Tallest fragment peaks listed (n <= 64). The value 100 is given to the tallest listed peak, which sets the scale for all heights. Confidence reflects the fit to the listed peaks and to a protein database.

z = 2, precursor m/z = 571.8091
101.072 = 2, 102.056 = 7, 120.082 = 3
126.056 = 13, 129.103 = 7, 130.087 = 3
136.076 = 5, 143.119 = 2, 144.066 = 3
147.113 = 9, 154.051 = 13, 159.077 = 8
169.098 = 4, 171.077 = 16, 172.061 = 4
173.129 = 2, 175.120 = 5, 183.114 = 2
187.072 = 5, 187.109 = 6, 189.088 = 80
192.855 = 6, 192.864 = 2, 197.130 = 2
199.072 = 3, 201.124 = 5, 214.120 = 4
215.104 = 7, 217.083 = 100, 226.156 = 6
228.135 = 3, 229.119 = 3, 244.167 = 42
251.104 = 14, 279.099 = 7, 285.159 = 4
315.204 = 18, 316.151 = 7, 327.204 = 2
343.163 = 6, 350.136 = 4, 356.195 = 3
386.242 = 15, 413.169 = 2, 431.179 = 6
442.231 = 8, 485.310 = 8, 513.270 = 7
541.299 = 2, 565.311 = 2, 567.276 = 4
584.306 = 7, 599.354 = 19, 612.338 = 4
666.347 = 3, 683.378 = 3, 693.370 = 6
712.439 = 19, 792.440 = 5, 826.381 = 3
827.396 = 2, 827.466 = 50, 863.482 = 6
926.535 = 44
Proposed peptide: SEVDLNVAAPK (prob. 99%)
Molecular formula: C49H83N13O18 | Monoisotopic mass: 1141.5979 Da | Error: +5.0 ppm | Explained intensity: 74% | Bond coverage: 9 of 10 | Protein: Neuroblast differentiation-associated protein AHNAK (AHNAK, Q09666) | Species: Homo sapiens | Neutral mass: 1141.604 Da
Fragment annotation:
101.072 = 2 "none", 102.056 = 7 "E immonium", 120.082 = 3 "none"
126.056 = 13 "none", 129.103 = 7 "y1-H2O", 130.087 = 3 "y1-NH3"
136.076 = 5 "none", 143.119 = 2 "none", 144.066 = 3 "none"
147.113 = 9 "y1", 154.051 = 13 "none", 159.077 = 8 "none"
169.098 = 4 "int(AP)", 171.077 = 16 "none", 172.061 = 4 "none"
173.129 = 2 "none", 175.120 = 5 "none", 183.114 = 2 "none"
187.072 = 5 "none", 187.109 = 6 "int(VD-CO)", 189.088 = 80 "a2"
192.855 = 6 "none", 192.864 = 2 "none", 197.130 = 2 "none"
199.072 = 3 "b2-H2O", 201.124 = 5 "int(EV-CO)", 214.120 = 4 "int(NV)"
215.104 = 7 "int(VD)", 217.083 = 100 "b2", 226.156 = 6 "y2-H2O"
228.135 = 3 "int(LN)", 229.119 = 3 "int(EV)", 244.167 = 42 "y2"
251.104 = 14 "none", 279.099 = 7 "none", 285.159 = 4 "int(NVA)"
315.204 = 18 "y3", 316.151 = 7 "b3", 327.204 = 2 "int(LNV)"
343.163 = 6 "int(DLN)", 350.136 = 4 "none", 356.195 = 3 "int(NVAA)"
386.242 = 15 "y4", 413.169 = 2 "b4-H2O", 431.179 = 6 "b4"
442.231 = 8 "int(VDLN)", 485.310 = 8 "y5", 513.270 = 7 "none"
541.299 = 2 "none", 565.311 = 2 "none", 567.276 = 4 "none"
584.306 = 7 "none", 599.354 = 19 "y6", 612.338 = 4 "none"
666.347 = 3 "none", 683.378 = 3 "none", 693.370 = 6 "none"
712.439 = 19 "y7", 792.440 = 5 "none", 826.381 = 3 "none"
827.396 = 2 "none", 827.466 = 50 "y8", 863.482 = 6 "none"
926.535 = 44 "y9"

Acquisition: Sample: Homo sapiens. Conditions of this sample: material: saliva; clinical group: healthy; fraction: 1. Method used for fragmentation: HCD.